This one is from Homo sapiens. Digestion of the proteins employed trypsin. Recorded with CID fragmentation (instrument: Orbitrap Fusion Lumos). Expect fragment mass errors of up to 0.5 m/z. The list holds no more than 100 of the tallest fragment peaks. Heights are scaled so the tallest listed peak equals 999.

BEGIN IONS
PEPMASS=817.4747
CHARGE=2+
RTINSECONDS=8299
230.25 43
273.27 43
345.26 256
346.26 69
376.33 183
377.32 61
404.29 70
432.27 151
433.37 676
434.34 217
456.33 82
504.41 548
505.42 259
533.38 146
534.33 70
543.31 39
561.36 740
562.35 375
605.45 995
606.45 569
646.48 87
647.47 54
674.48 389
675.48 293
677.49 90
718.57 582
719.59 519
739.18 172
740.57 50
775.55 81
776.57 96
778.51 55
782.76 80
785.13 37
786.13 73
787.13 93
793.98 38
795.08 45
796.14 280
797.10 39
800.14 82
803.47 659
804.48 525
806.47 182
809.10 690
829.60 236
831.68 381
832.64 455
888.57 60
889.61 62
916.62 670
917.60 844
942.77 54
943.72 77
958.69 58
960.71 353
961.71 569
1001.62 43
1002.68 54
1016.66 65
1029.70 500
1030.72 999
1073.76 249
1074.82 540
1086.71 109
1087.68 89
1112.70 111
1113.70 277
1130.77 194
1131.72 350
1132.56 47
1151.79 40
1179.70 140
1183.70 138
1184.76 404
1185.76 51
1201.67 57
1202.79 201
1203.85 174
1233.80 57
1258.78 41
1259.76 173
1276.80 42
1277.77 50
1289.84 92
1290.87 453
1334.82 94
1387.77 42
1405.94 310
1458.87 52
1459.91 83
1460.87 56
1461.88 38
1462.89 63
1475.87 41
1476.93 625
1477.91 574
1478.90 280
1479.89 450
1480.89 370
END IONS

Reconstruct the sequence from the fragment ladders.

With a charge of 2+, the precursor at m/z 817.4747 amounts to 1632.935 Da as a neutral molecule.

We read the y series from the C-terminus, starting from water plus a proton (19.018):
y1 376.33: +357.31 = K(+229.16)
y2 433.37: +57.04 = G
y3 504.41: +71.04 = A
y4 605.45: +101.04 = T
y5 718.57: +113.12 = L/I
y6 831.68: +113.11 = L/I
y7 960.71: +129.03 = E
y8 1073.76: +113.05 = L/I
y9 1202.79: +129.03 = E
y10 1289.84: +87.05 = S
Subtracting the last y ion from MH+: 344.10 = D with the terminal +229.16

b-ion series, N-terminus onward, starting at 1.007 (a proton):
b1 345.26: +344.25 = D with the terminal +229.16
b2 432.27: +87.01 = S
b3 561.36: +129.09 = E
b4 674.48: +113.12 = L/I
b5 803.47: +128.99 = E
b6 916.62: +113.15 = L/I
b7 1029.70: +113.08 = L/I
b8 1130.77: +101.07 = T
b9 1201.67: +70.90 = A
b10 1258.78: +57.11 = G
MH+ less water exceeds the last b ion by 357.15, corresponding to K(+229.16)

Answer: the peptide is (+229.16)-DSEIELLTAGK(+229.16), with calculated mass 1632.934 Da. The masses do not tell L from I, so that choice is not read from the ladders.

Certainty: firm
Fragment matches: 345.26 b1; 376.33 y1; 377.32 y1 13C; 404.29 a2; 432.27 b2; 433.37 y2; 434.34 y2 13C; 504.41 y3; 533.38 a3; 543.31 b3-H2O; 561.36 b3; 605.45 y4; 646.48 a4; 674.48 b4; 718.57 y5; 803.47 b5; 831.68 y6; 888.57 a6; 916.62 b6; 942.77 y7-H2O; 943.72 y7-NH3; 960.71 y7; 1001.62 a7; 1029.70 b7; 1073.76 y8; 1112.70 b8-H2O; 1130.77 b8; 1183.70 b9-H2O; 1201.67 b9; 1202.79 y9; 1203.85 y9 13C; 1258.78 b10; 1289.84 y10